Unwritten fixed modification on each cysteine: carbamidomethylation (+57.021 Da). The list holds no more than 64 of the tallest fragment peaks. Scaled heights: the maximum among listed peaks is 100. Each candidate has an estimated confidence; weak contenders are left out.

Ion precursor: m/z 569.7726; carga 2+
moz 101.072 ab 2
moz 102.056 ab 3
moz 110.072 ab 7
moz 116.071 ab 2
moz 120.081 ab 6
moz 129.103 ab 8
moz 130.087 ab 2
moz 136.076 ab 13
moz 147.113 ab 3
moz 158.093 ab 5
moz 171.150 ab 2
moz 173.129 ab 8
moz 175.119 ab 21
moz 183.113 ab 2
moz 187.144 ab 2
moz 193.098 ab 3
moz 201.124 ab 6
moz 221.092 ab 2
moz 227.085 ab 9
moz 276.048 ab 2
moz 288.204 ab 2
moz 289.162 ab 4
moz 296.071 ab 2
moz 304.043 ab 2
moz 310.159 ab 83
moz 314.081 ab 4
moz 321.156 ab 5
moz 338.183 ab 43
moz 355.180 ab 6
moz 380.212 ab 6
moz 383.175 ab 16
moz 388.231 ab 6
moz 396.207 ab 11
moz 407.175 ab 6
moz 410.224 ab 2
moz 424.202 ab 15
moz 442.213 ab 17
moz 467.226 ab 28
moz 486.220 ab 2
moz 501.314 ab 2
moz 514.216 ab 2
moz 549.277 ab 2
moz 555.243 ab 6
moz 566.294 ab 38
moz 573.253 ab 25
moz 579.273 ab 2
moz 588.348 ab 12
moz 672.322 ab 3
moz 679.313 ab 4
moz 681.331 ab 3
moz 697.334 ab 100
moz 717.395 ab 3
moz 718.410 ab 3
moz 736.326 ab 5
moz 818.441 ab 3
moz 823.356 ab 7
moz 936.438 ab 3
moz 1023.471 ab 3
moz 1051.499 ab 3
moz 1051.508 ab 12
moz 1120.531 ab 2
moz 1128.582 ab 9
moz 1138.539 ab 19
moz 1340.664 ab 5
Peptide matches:
#1 SK(+226.08)MVEYR | 90%
PTMs: biotinylation on K2; Formula: C49H79N13O14S2; Calculated monoisotopic mass: 1137.5311 Da; Precursor mass error: -0.4 ppm; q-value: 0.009; Order not fixed by the main ion series: none
Ion assignments: 102.056 is imm(E); 136.076 is imm(Y); 158.093 is y1-NH3; 175.119 is y1; 321.156 is y2-NH3; 338.183 is y2; 424.202 is b2-H2O; 442.213 is b2; 467.226 is y3; 486.220 is int K(+226.08)M; 555.243 is b3-H2O; 566.294 is y4; 573.253 is b3; 672.322 is b4; 697.334 is y5; 1051.508 is y6; 1138.539 is precursor

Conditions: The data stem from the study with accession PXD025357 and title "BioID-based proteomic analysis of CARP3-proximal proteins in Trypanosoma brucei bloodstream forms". Sample source (organism): Trypanosoma brucei. Recorded for this sample: material: cells; time: bloodstream form. Proteolysis was carried out with trypsin. MS used: Q Exactive. Peaks come from MaxQuant's processed lists, in which most multiply charged fragments are given as 1+.